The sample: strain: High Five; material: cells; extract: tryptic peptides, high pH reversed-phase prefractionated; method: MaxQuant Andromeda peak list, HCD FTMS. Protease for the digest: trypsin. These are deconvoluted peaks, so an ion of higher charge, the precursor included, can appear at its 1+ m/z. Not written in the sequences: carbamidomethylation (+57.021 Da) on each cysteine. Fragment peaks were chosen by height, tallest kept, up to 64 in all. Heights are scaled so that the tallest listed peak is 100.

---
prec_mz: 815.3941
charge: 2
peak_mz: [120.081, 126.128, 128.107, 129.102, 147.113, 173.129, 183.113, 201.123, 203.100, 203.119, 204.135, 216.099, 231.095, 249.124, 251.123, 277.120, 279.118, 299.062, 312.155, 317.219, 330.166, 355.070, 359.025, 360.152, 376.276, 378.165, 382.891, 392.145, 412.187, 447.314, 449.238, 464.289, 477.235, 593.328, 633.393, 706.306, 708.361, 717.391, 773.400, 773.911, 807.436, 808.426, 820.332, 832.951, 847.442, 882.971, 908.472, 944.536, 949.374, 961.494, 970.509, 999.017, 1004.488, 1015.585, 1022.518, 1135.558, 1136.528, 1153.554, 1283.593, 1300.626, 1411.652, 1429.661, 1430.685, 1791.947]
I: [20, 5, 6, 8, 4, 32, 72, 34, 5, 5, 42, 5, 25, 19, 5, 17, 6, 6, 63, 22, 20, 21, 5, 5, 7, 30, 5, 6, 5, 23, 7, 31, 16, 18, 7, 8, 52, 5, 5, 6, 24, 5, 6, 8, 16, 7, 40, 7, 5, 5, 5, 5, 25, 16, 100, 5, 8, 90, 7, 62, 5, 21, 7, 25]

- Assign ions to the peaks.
  147.113 y1; 204.135 y2; 317.219 y3; 464.289 y4; 593.328 y5; 708.361 y6; 908.472 y8; 1022.518 y9; 1153.554 y10; 1300.626 y11; 1429.661 y12; 201.123 b2; 330.166 b3; 477.235 b4; 129.102 y1-H2O; 1135.558 y10-H2O; 1136.528 y10-NH3; 1283.593 y11-NH3; 1411.652 y12-H2O; 183.113 b2-H2O; 312.155 b3-H2O; 173.129 a2; 449.238 a4; 216.099 internal-NT; 249.124 internal-EF-CO; 251.123 internal-FM-CO; 277.120 internal-EF; 279.118 internal-FM; 378.165 internal-TEF; 392.145 internal-DEF; 120.081 Imm-F

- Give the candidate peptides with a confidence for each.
  1) VTEFMNTVDEFLGK, 99%

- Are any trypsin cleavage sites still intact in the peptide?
  No, none.

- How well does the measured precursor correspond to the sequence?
  The theoretical value, m/z 815.3951, yields a relative error of -1.2 ppm.